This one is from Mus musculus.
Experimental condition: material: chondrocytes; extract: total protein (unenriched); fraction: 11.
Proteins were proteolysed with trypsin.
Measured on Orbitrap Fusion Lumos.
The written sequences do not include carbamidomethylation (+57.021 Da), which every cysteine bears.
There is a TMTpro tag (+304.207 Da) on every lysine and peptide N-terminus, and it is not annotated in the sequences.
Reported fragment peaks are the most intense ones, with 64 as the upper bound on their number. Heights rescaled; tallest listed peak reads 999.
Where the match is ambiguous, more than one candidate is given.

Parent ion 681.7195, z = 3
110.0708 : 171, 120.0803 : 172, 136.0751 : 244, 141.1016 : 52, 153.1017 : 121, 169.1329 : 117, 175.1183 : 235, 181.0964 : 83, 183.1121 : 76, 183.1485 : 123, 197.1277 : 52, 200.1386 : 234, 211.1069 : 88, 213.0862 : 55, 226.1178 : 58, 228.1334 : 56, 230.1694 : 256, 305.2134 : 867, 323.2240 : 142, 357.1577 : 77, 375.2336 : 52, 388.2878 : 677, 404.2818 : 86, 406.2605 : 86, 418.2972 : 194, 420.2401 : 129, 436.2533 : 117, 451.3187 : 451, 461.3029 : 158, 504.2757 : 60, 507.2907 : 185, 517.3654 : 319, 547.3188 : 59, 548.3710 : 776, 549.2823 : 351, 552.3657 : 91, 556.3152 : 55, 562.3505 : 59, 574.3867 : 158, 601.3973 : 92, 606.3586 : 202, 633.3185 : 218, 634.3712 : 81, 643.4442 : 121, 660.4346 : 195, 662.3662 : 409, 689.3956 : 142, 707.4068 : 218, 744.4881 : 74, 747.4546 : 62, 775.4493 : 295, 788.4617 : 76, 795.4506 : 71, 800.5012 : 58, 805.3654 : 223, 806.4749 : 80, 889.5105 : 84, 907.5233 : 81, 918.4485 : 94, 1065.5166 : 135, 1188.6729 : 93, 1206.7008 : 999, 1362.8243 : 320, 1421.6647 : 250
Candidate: MAVTVTYGGDPVPK - confident, 99%
Formula: C80[13C]14H153N17[15N]4O26S
Theoretical neutral mass: 2042.1367 Da
Precursor mass error: -0.0 ppm
Intensity explained: 31%
Bond coverage: 9 of 13
Protein match: Filamin-C (Flnc, Q8VHX6)
Protein positions: 941-954
Neutral mass: 2042.137 Da
Cleavage: one end was not made by the enzyme
Stretches of unproven order: Y7-D10, P11-V12
Peak assignments:
136.0751: immonium Y
305.2134: whole tag
436.2533: b1
451.3187: y1
507.2907: b2
548.3710: y2
606.3586: b3
689.3956: b4-H2O
707.4068: b4
744.4881: y4
788.4617: b5-H2O
795.4506: y13-H2O(2+)
806.4749: b5
889.5105: b6-H2O
907.5233: b6